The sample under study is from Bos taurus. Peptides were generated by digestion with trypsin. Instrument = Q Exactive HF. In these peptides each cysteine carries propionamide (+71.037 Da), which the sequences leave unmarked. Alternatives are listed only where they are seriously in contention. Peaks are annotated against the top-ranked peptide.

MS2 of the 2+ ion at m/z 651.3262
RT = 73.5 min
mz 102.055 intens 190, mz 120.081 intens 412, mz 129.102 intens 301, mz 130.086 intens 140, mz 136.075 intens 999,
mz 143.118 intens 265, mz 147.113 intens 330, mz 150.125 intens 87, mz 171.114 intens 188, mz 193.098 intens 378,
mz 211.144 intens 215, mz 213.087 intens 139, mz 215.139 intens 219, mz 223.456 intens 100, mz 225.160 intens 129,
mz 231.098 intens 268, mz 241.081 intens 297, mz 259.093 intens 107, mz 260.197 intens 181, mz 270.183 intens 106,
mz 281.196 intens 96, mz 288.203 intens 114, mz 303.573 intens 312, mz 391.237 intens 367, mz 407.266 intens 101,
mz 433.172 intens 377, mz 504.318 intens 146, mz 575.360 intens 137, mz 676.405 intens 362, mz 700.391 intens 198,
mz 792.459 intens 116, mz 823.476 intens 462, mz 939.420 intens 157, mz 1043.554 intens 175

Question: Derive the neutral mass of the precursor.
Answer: 1300.638 Da, obtained as 2 × (m/z − 1.00728).

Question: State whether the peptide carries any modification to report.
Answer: No reportable modification.

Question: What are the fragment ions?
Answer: {"y1": 147.113, "y2": 260.197, "y3": 391.237, "y4": 504.318, "y5": 575.360, "y6": 676.405, "y7": 823.476, "y9": 1043.554, "b2": 259.093, "y1-H2O": 129.102, "y1-NH3": 130.086, "b2-H2O": 241.081, "a1": 102.055, "a2": 231.098, "immonium F": 120.081, "immonium Y": 136.075}

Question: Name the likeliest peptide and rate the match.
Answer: EEGYFTAIMLK [0.99]

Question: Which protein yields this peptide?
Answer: Tyrosyl-DNA phosphodiesterase 2 (TDP2, A7YWI9), residues 177 to 187.